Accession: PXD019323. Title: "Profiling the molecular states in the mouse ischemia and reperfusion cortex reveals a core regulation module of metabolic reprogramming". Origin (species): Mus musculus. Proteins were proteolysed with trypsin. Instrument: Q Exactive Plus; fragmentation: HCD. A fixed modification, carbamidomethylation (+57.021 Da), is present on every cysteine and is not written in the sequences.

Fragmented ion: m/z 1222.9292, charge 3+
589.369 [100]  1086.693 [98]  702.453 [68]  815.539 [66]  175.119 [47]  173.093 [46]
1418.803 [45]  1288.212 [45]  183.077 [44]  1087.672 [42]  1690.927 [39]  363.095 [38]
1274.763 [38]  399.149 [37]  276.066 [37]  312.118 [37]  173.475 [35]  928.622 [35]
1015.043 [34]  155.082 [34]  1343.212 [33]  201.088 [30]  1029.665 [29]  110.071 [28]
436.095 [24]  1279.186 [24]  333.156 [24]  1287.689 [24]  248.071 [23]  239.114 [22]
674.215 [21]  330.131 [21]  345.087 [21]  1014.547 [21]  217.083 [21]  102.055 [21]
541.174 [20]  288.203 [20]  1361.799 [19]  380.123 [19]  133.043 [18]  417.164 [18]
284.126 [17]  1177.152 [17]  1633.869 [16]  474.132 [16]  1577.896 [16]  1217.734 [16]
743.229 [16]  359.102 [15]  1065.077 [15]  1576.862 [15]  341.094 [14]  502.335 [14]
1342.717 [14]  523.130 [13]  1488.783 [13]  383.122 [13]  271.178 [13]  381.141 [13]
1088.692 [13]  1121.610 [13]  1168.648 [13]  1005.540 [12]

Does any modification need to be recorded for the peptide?
Yep: hydroxyisobutyrylation on K32.

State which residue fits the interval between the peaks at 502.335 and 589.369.
The peaks are 87.034 apart, matching serine (S) with residue mass 87.032.

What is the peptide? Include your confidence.
EAESCDCLQGFQLTHSLGGGTGSGMGTLLISK(+86.04)IR (confidence 90%)

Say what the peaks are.
589.369 [y4] | 1086.693 [y9] | 702.453 [y5] | 815.539 [y6] | 175.119 [y1] | 173.093 [a2] | 1418.803 [y13] | 183.077 [b2-H2O] | 1690.927 [y17] | 363.095 [int(SCD)] | 1274.763 [y11] | 399.149 [b4-H2O] | 276.066 [int(CD)] | 312.118 [b3-H2O] | 928.622 [y7] | 1015.043 [y20 2+ iso1] | 1343.212 [y26-NH3 2+] | 201.088 [b2] | 1029.665 [y8] | 110.071 [immonium H] | 436.095 [int(CDC)] | 1279.186 [y25-NH3 2+] | 333.156 [int(QGF)] | 1287.689 [y25 2+] | 248.071 [int(SC)] | 239.114 [int(TH)] | 674.215 [b6-H2O] | 330.131 [b3] | 345.087 [int(SCD-H2O)] | 1014.547 [y20 2+] | 217.083 [int(ES)] | 102.055 [a1] | 288.203 [y2] | 1361.799 [y12] | 133.043 [immonium C(cam)] | 417.164 [b4] | 1177.152 [y23-NH3 2+] | 1633.869 [y16] | 1217.734 [y10] | 1065.077 [y21 2+] | 1576.862 [y15] | 502.335 [y3] | 1342.717 [y26-H2O 2+] | 523.130 [int(SCDC)] | 271.178 [y2-NH3] | 1121.610 [y22 2+] | 1005.540 [y20-H2O 2+]

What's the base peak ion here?
The ion at m/z 589.369 is y4, corresponding to the last 4 residues (SKIR), charge 1+.

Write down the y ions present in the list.
y1, y2, y3, y4, y5, y6, y7, y8, y9, y10, y11, y12, y13, y15, y16, y17, y20, y21, y22 and y25.

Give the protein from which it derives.
Tubulin beta-4A chain (Tubb4a, Q9D6F9), residues 123 to 156 (not unique: other genes encoding it, 2).